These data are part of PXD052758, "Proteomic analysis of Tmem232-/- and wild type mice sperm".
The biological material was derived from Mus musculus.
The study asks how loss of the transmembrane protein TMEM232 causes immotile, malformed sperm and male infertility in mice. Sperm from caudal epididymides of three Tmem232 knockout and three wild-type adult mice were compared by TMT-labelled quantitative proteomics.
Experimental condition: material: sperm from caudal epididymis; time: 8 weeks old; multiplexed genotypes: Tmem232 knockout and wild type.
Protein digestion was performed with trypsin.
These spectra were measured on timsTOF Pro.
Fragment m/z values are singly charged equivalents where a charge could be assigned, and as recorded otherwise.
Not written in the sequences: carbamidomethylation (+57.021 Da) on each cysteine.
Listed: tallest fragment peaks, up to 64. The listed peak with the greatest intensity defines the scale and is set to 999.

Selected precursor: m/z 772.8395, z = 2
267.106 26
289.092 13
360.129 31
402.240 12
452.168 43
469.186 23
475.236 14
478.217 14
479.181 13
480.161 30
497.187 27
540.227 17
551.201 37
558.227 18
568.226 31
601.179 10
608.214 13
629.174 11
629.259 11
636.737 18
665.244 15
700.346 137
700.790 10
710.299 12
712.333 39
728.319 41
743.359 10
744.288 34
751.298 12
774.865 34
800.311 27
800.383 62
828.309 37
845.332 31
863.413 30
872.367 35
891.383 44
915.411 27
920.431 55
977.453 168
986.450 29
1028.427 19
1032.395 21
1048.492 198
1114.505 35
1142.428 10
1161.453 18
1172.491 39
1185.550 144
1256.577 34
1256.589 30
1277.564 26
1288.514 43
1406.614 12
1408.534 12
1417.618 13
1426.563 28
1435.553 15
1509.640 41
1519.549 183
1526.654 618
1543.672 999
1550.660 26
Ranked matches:
1. QCAHAGGYPQNWR (very high)
Mods: only the fixed ones | Elemental formula: C66H93N23O19S | Precursor mass error: -6.1 ppm | Explained intensity: 27% | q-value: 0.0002 | Observed mass: 1543.664 Da
Fragment matches: 1048.49 [y9] | 977.45 [y8] | 1185.55 [y10] | 700.35 [y5] | 920.43 [y7] | 828.31 [b8-NH3] | 551.20 [b5-NH3] | 568.23 [b5] | 845.33 [b8] | 360.13 [b3] | 863.41 [y6] | 1256.59 [y11] | 480.16 [b4-NH3] | 497.19 [b4] | 665.24 [b7-NH3] | 475.24 [y3] | 289.09 [b2] | 479.18 [b4-H2O] | 608.21 [b6-NH3]